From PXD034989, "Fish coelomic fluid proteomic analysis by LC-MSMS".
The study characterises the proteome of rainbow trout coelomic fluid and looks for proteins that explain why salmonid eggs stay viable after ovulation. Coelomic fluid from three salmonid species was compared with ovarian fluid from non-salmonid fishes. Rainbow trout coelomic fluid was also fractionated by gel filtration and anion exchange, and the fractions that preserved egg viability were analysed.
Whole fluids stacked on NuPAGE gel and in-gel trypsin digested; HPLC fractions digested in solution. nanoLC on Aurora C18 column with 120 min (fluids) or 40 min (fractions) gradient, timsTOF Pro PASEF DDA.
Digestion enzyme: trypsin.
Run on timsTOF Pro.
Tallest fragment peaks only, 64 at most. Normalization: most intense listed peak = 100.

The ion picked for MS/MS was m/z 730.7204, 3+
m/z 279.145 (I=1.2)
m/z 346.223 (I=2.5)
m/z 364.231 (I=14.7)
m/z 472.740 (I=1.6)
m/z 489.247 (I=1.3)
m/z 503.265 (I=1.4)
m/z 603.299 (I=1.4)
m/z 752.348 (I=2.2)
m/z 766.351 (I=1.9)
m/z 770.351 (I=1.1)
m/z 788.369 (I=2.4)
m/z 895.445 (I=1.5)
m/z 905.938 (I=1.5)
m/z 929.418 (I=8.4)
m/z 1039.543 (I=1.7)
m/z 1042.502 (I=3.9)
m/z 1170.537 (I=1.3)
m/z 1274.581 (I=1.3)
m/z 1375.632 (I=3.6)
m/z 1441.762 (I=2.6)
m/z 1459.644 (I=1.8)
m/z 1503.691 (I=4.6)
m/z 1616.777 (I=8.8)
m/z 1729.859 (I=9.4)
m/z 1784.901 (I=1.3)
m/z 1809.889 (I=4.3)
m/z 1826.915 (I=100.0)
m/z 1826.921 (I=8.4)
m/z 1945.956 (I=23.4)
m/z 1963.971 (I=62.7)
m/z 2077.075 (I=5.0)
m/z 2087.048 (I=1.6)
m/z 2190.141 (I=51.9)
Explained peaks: y6 788.37; y7^2 +R 472.74; y10 +SNE 1274.58; y11 +T 1375.63; y12 +Q 1503.69; y12^2 752.35; y13 +L 1616.78; y14 +L 1729.86; y15 +P 1826.92; y16 +H 1963.97; b3 +IIH 364.23; y6-18 770.35; y9-17 1170.54; y15-17 1809.89; y16-18 1945.96; b3-18 346.22; prec 2190.14
Proposed peptide: IIHPLLQTSNERPC(+57.02)ENLR (0.99)
Theoretical neutral mass: 2189.1375 Da
Precursor mass error: +0.8 ppm
Explained intensity: 87%
Cleavages seen: 9 of 17
Observed mass: 2189.139 Da
Residues the ladder does not order: S9-E11, P13-R18
Apparently also in the isolation window: MASQIYYNPNMK [z=2] - y4 489.25; y6 766.35; y7 929.42; y8 1042.50